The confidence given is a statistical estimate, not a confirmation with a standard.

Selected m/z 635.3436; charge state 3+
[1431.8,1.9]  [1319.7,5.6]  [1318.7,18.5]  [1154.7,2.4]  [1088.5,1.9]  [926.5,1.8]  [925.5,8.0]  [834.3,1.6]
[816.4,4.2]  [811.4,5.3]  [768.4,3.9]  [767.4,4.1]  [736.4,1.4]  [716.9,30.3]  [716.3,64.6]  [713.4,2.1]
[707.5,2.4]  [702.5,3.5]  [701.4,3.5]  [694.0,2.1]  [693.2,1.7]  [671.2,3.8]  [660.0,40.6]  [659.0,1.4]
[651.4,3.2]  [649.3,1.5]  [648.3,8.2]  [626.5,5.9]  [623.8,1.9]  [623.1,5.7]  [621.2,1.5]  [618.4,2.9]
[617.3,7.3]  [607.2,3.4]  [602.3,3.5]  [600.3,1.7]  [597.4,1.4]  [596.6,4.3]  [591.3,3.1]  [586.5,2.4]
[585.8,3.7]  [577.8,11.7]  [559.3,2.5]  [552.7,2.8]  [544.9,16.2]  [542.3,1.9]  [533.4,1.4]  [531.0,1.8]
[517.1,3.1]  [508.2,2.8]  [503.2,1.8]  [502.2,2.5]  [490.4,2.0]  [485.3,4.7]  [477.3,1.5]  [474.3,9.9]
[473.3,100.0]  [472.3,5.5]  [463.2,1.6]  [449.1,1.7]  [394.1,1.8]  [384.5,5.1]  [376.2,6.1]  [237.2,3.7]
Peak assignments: 376.2 [y1], 473.3 [y2], 237.2 [y2^2+], 586.5 [y3], 701.4 [y4], 816.4 [y5], 485.3 [b3], 648.3 [b4], 811.4 [b5], 925.5 [b6], 1088.5 [b7], 544.9 [b7^2+], 602.3 [b8^2+], 1318.7 [b9], 660.0 [b9^2+], 716.3 [b10^2+], 707.5 [b10-H2O^2+], 474.3 [y2 isotope], 649.3 [b4 isotope], 926.5 [b6 isotope], 1319.7 [b9 isotope]
What it could be:
1) (+229.16)-ALAYYNYDDLPK(+229.16) - secure, 99%
PTMs: a TMT 6/10/11-plex tag on the N-terminus and a TMT 6/10/11-plex tag on K12 | Calculated monoisotopic mass: 1903.0133 Da | Precursor error: -2.3 ppm | Share of listed intensity explained: 66% | Bond coverage: 9 of 11 | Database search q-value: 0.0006 | Measured neutral mass: 1903.009 Da

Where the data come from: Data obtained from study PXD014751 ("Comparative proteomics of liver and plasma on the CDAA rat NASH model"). In terms of species, the sample is from Rattus norvegicus. Experimental condition: strain: Han Wistar (RjHan:WI); time: 12 weeks on diet; diet: CDAA and CSAA animals mixed in one TMT plex. Proteins were proteolysed with trypsin. The spectra come from Orbitrap Fusion Lumos, and fragmentation was by CID. Expect fragment mass errors of up to 0.5 m/z.